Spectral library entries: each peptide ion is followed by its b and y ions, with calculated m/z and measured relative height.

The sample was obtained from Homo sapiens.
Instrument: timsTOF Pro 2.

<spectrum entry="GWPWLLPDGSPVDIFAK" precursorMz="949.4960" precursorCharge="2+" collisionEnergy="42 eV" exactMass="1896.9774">
<mass_to_charge>341.161 365.218 527.240 593.329 640.324 753.408 789.451 876.483 933.504 1109.542 1145.584 1258.668</mass_to_charge>
<rel>39 47 30 17 65 100 28 12 19 5 23 19</rel>
<ann>"b3+" "y3+" "b4+" "y5+" "b5+" "b6+" "y7+" "y8+" "y9+" "b10+" "y11+" "y12+"</ann>
</spectrum>

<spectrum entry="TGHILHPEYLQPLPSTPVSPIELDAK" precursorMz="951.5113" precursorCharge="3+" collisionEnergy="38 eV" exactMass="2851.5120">
<mass_to_charge>296.135 333.177 409.219 443.233 534.800 575.304 581.306 585.324 645.336 659.362 677.367 693.862 733.909 750.404 782.435 785.440 798.930 842.446 846.464 872.472 885.458 892.970 1048.521 1068.594 1097.586 1169.641 1260.678 1289.664 1353.711 1353.726 1499.801</mass_to_charge>
<rel>19 27 36 59 40 14 57 14 48 26 59 40 48 100 46 38 36 6 23 41 7 28 25 28 22 12 7 6 12 29 7</rel>
<ann>"b3+" "y3+" "b4+" "b8++" "y10++" "y5+" "b10++" "y11++" "b11++" "b6+" "y13++" "b12++" "y14++" "b13++" "y15++" "y7+" "b14++" "b15++" "y16++" "y8+" "b8+" "b16++" "b9+" "y10+" "y20++" "y11+" "b23++" "b11+" "b25++" "y13+" "b13+"</ann>
</spectrum>

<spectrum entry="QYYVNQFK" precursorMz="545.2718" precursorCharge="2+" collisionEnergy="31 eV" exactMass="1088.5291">
<mass_to_charge>292.129 294.181 422.240 536.283 635.351 798.414 961.478</mass_to_charge>
<rel>45 47 29 80 100 53 9</rel>
<ann>"b2+" "y2+" "y3+" "y4+" "y5+" "y6+" "y7+"</ann>
</spectrum>

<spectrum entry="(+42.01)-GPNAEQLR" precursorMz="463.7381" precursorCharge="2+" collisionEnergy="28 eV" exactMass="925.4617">
<mass_to_charge>288.203 311.135 382.172 545.304 616.341 639.273 730.384 752.357</mass_to_charge>
<rel>42 57 40 100 56 85 78 39</rel>
<ann>"y2+" "b3+" "b4+" "y4+" "y5+" "b6+" "y6+" "b7+"</ann>
</spectrum>

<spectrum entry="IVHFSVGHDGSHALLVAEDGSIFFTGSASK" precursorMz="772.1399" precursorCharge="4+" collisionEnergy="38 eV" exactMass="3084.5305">
<mass_to_charge>305.182 350.219 392.214 422.714 449.235 497.287 550.283 551.282 584.319 637.307 672.826 673.317 683.388 697.352 729.368 785.910 835.444 844.420 870.963 871.454 957.504 992.495 992.997 1021.508 1121.566 1273.607</mass_to_charge>
<rel>34 30 32 86 50 9 34 9 34 51 100 48 15 42 39 51 34 34 33 29 16 8 29 9 39 8</rel>
<ann>"y3+" "b3+" "y4+" "y8++" "y5+" "b4+" "y6+" "y11++" "b5+" "b12++" "b13++" "y13++" "b6+" "y7+" "b14++" "b15++" "b16++" "y8+" "b17++" "y17++" "y9+" "b9+" "b19++" "b20++" "b22++" "b12+"</ann>
</spectrum>

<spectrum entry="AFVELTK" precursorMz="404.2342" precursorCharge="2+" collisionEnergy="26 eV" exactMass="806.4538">
<mass_to_charge>248.160 318.181 361.245 447.224 490.287 589.356 736.424</mass_to_charge>
<rel>17 27 26 13 20 100 15</rel>
<ann>"y2+" "b3+" "y3+" "b4+" "y4+" "y5+" "y6+"</ann>
</spectrum>